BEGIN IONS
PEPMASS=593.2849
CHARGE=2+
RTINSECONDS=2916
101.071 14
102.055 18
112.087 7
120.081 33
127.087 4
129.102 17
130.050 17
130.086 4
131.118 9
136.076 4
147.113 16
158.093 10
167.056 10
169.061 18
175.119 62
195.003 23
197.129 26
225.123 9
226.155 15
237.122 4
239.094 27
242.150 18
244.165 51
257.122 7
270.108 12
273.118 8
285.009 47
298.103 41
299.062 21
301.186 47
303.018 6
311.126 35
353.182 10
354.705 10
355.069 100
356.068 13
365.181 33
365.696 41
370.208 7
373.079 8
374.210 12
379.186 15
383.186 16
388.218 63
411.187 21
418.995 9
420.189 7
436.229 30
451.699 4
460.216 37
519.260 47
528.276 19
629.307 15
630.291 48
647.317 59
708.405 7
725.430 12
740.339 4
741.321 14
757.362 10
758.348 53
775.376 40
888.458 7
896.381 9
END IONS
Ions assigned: y1 (147.113); y2 (244.165); y3 (301.186); y4 (388.218); y5 (519.260); y6 (647.317); y7 (775.376); y8 (888.458); b2 (169.061); b3 (298.103); b4 (411.187); y1-H2O (129.102); y1-NH3 (130.086); y2-H2O (226.155); y4-H2O (370.208); y6-H2O (629.307); y6-NH3 (630.291); y7-H2O (757.362); y7-NH3 (758.348); y7-H2O(2+) (379.186); a3 (270.108); LQ internal (242.150); QQ internal (257.122); Q immonium (101.071); E immonium (102.055)
Best match: (pyro)-QGELQQMSGPK, probability 0.99
Formula: C49H80N14O18S | Monoisotopic mass: 1184.5496 Da | Matched intensity: 47% | From protein: Ephexin-1 (NGEF, Q8N5V2) | Protein's organism: Homo sapiens | Stretches of unproven order: Q1-G2

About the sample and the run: Material from Homo sapiens was analysed. Experimental condition: run type: fraction series; material: post-mortem brain tissue; clinical group: dementia; fraction: ERLIC fraction 10. Enzymatic digestion was performed using trypsin. Fragmentation by HCD.